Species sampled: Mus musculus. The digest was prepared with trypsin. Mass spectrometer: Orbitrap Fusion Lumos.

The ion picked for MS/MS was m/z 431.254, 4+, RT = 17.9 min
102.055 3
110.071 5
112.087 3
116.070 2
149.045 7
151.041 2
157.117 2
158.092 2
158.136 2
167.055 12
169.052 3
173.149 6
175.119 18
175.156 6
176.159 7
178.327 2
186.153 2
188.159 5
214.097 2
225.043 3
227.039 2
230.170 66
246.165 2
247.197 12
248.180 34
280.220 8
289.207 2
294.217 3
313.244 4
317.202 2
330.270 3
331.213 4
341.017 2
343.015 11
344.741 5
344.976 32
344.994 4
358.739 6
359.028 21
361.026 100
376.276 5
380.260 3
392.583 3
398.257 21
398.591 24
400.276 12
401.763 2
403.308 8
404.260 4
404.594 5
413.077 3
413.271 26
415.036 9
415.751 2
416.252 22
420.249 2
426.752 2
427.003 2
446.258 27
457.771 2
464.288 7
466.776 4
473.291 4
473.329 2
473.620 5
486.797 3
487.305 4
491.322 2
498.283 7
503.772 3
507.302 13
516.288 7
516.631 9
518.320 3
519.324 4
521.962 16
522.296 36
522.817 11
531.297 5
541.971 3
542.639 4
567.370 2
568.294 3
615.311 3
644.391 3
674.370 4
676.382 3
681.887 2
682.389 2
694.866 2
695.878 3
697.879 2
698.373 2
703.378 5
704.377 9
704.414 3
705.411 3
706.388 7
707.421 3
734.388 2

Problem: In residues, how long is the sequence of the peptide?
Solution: Number of residues: 8.

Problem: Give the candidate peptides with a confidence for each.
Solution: [TMT6plex]-K[TMT6plex]EDTEK[TMT6plex]ER
Confidence in the match: high, 99%

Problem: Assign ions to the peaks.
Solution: imm. E (102.055), imm. R-NH3 (112.087), y1-NH3 (158.092), y1 (175.119), intact tag (230.170), b1++ (294.217), y3++ (331.213), b2++ (358.739), b3++ (416.252), precursor-H2O++++ (426.752), precursor-NH3++++ (427.003), y5++ (446.258), b4-H2O++ (457.771), b4++ (466.776), b6+++ (473.620), y6++ (503.772), b7+++ (516.631), b5-H2O++ (522.296), b5++ (531.297), y7++ (568.294), y3-NH3 (644.391)

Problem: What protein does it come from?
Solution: Troponin I, slow skeletal muscle (Tnni1, Q9WUZ5), residues 147 to 154 (other genes whose proteins hold it: 1).